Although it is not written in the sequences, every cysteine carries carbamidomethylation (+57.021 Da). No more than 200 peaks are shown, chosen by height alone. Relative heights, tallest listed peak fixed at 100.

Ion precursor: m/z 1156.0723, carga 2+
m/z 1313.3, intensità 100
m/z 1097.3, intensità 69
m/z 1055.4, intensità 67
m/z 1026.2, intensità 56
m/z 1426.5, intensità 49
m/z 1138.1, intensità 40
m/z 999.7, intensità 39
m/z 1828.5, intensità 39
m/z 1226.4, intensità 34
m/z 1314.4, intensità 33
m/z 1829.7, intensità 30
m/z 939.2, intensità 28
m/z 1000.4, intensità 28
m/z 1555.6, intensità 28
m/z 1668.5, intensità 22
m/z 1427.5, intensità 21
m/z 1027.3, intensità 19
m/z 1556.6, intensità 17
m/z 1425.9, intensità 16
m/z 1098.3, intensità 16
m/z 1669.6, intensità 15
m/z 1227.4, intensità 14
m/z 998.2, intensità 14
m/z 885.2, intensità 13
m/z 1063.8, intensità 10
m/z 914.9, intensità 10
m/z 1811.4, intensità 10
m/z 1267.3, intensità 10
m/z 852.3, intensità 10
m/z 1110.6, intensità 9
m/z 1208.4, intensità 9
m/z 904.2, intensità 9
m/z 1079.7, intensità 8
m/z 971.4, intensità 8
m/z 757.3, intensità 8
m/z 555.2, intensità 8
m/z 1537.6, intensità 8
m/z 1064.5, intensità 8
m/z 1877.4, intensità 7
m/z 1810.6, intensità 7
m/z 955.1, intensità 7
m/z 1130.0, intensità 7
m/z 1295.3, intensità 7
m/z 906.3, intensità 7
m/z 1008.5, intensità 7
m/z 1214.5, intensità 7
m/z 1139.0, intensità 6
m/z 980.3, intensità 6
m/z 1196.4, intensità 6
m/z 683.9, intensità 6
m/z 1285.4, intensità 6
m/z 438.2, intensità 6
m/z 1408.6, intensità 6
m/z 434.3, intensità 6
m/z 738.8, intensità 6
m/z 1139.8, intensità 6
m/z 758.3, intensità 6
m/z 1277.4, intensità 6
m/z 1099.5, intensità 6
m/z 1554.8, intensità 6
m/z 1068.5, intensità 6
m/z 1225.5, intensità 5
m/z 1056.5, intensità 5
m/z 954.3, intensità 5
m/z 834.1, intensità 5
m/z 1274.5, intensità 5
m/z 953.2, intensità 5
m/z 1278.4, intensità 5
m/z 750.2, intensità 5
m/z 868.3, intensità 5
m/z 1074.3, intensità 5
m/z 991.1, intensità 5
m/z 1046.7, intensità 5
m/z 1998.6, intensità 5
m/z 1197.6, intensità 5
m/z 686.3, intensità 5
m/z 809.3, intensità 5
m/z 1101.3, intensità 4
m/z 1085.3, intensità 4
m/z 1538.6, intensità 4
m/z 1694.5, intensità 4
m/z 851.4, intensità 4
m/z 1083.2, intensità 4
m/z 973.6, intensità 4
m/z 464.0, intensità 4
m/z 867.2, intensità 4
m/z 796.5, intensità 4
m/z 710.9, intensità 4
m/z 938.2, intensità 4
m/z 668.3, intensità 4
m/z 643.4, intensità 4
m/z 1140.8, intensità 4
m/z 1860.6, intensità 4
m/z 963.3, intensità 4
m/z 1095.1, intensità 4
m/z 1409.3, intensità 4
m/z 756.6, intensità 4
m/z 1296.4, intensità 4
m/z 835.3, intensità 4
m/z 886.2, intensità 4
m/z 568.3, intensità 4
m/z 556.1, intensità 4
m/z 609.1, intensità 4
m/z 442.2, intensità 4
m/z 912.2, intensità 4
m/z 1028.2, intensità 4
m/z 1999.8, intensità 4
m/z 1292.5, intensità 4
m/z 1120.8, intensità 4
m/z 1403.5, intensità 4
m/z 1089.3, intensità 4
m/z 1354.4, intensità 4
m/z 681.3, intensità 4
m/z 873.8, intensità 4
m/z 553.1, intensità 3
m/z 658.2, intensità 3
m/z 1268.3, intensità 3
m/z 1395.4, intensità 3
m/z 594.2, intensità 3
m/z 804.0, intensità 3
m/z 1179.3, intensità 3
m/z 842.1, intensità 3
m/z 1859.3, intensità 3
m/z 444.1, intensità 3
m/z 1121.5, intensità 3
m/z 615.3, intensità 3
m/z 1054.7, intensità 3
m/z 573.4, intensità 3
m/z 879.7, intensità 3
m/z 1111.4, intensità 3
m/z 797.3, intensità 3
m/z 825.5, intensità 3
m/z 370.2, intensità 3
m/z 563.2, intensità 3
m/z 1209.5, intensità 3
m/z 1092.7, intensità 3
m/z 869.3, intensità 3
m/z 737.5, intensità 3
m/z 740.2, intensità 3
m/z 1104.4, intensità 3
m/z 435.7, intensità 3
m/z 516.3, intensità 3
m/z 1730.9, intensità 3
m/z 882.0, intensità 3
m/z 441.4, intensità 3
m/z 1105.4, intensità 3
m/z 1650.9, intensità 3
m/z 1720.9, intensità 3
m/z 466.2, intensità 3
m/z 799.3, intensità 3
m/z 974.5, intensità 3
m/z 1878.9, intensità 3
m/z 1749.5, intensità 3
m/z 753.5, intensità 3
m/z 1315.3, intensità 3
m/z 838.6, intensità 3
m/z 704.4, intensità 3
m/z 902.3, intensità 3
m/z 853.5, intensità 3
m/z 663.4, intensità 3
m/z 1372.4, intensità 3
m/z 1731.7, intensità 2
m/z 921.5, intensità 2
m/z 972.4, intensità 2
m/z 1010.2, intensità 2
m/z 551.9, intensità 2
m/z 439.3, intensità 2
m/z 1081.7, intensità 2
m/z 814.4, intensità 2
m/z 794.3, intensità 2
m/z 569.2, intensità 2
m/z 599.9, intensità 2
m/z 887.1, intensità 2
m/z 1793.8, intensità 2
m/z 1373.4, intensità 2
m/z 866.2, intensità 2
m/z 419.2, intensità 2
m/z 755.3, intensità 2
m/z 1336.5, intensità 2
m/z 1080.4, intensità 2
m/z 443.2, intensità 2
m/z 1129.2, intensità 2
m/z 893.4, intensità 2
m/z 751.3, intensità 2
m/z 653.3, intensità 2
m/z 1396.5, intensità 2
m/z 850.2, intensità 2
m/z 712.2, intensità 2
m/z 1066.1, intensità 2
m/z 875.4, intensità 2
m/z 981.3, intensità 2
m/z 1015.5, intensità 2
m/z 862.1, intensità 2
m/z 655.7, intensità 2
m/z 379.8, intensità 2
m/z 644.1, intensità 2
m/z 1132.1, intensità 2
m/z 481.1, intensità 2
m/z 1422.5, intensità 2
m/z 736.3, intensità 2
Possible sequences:
* LAQGICLELSEASSCEEFK(+6.02)K(+6.02) (99%)
Modified residues: a heavy SILAC label on K19 and a heavy SILAC label on K20
Chemical formula: C85[13C]12H159N25O35S2
Precursor mass error: +1.1 ppm
Explained intensity: 52%
Protein match: Hematopoietic progenitor cell antigen CD34 (Cd34, Q64314)
Protein's organism: Mus musculus
Neutral mass: 2310.130 Da
Stretches of unproven order: L1-A2, C15-E16, E17-K20
Interpreted peaks:
* 563.2 = y4
* 852.3 = y6
* 939.2 = y7
* 1026.2 = y8
* 1097.3 = y9
* 1226.4 = y10
* 1313.3 = y11
* 1426.5 = y12
* 1555.6 = y13
* 1668.5 = y14
* 1828.5 = y15
* 914.9 = y15^2
* 971.4 = y16^2
* 999.7 = y17^2
* 1063.8 = y18^2
* 885.2 = b8
* 998.2 = b9
* 1085.3 = b10
* 1214.5 = b11
* 1285.4 = b12
* 1372.4 = b13
* 1208.4 = y10-H2O
* 1810.6 = y15-H2O
* 867.2 = b8-H2O
* 868.3 = b8-NH3
* 980.3 = b9-H2O
* 1196.4 = b11-H2O
* 1267.3 = b12-H2O
* 1860.6 = b17-NH3
* 853.5 = y6 13C
* 869.3 = b8-NH3 13C
* 886.2 = b8 13C
* 1027.3 = y8 13C
* 1098.3 = y9 13C
* 1197.6 = b11-H2O 13C
* 1209.5 = y10-H2O 13C
* 1227.4 = y10 13C
* 1314.4 = y11 13C
* 1373.4 = b13 13C
* 1427.5 = y12 13C
* 1556.6 = y13 13C
* 1669.6 = y14 13C
* 1829.7 = y15 13C

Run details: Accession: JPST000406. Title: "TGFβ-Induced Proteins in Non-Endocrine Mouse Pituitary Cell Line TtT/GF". Species of origin: Mus musculus. Proteins were cut into peptides with trypsin. Instrument used: LTQ Orbitrap. The fragment scans are low resolution (about ±0.5 m/z).